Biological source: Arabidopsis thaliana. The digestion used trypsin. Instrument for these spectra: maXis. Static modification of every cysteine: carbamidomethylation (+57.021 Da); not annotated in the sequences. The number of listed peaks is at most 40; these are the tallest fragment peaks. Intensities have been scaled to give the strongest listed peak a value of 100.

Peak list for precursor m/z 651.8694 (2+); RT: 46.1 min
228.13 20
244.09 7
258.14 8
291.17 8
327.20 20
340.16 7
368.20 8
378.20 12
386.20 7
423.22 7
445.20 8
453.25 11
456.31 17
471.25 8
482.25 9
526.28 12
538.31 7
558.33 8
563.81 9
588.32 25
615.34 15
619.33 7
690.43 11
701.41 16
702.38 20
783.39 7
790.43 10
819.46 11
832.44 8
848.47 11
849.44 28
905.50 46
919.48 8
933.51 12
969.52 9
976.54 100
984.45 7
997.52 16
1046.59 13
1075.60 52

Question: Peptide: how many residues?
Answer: Its length is 11 residues.

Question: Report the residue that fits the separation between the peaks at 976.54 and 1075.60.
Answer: Gap 99.06: valine (V), residue mass 99.07.

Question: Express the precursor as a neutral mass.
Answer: The calculation (m/z − 1.00728) × 2 returns 1301.724 Da.

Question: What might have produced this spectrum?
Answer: NLVAGFIHIYR
Posterior probability: 0.99
Alternatives: none in contention

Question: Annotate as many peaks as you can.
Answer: b2 at 228.13, b3 at 327.20, y7^2 at 453.25, y9^2 at 538.31, y4 at 588.32, y5 at 701.41, y6 at 848.47, y7 at 905.50, y8 at 976.54, y9 at 1075.60

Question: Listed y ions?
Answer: y4, y5, y6, y7, y8 and y9.

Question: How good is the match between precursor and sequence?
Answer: That is an error of -0.1 ppm, since the calculated m/z is 651.8695.

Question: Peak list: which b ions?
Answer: b2 and b3.

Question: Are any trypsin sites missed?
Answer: No, none.